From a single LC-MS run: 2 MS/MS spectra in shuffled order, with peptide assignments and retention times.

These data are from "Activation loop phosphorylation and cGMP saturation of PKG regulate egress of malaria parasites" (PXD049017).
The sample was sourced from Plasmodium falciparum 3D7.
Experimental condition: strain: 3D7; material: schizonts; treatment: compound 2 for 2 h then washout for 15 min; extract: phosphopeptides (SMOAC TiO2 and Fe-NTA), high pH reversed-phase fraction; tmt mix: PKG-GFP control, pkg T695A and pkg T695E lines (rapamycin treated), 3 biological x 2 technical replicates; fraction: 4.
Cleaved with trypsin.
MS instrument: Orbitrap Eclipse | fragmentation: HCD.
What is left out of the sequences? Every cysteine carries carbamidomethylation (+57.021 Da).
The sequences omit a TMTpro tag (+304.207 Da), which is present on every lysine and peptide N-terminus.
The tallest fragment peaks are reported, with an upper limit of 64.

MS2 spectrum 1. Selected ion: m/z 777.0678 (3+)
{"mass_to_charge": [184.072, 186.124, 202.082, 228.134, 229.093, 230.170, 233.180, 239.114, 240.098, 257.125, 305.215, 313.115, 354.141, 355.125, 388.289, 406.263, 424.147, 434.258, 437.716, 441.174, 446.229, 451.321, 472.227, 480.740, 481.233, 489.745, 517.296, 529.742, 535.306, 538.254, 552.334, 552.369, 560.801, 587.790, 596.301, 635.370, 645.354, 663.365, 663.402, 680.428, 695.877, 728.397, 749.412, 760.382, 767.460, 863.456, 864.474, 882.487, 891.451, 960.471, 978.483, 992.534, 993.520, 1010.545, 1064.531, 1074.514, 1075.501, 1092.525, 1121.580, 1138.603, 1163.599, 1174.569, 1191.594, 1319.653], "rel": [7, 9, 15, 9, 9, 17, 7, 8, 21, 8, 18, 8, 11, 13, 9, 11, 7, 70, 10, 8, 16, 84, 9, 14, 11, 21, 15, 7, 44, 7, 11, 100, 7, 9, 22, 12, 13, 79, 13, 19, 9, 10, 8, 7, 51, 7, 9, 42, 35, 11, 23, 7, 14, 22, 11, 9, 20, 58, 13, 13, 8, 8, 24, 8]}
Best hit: ETQNNSNVQQDSQTK [99%]
Peak labels:
y1: 451.321
y2: 552.369
y3: 680.428
y4: 767.460
y5: 882.487
y6: 1010.545
y7: 1138.603
b1: 434.258
b2: 535.306
b3: 663.365
b5: 891.451
b6: 978.483
b7: 1092.525
b8: 1191.594
b9: 1319.653
y3-NH3: 663.402
y5-H2O: 864.474
y6-H2O: 992.534
y6-NH3: 993.520
y7-NH3: 1121.580
y7-H2O²⁺: 560.801
b2-H2O: 517.296
b3-H2O: 645.354
b4-NH3: 760.382
b6-H2O: 960.471
b7-H2O: 1074.514
b7-NH3: 1075.501
b8-NH3: 1174.569
a1: 406.263
a3: 635.370
a5: 863.456
a7: 1064.531
a8: 1163.599
int(NS-H2O): 184.072
int(NS): 202.082
int(VQ): 228.134
int(NN): 229.093
int(QQ): 257.125
whole tag: 305.215
Recorded at 27.4 min

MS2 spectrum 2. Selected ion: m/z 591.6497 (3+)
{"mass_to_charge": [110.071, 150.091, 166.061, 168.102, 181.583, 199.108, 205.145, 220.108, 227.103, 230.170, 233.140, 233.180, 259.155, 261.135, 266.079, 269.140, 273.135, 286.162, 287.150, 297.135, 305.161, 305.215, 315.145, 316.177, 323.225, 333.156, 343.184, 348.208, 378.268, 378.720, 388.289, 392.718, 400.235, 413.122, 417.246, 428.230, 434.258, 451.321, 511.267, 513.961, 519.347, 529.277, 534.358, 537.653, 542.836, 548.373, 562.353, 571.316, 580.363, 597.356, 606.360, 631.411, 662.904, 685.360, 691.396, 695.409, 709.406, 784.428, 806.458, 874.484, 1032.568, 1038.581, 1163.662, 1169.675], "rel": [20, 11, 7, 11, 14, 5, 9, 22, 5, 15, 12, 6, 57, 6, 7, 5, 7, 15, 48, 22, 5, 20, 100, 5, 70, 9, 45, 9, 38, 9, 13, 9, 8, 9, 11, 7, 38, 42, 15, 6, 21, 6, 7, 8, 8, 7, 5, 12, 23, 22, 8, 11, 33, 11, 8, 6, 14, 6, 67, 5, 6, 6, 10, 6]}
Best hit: EHNVIT(+79.97)PM(+15.99)K [90%]
Peak labels:
y1: 451.321
y3: 695.409
y3²⁺: 348.208
b1: 434.258
b2: 571.316
b2²⁺: 286.162
b3: 685.360
b3²⁺: 343.184
b4: 784.428
b4²⁺: 392.718
y2-CH4SO: 534.358
y3-CH4SO: 631.411
H immonium: 110.071
whole tag: 305.215
Recorded at 43.2 min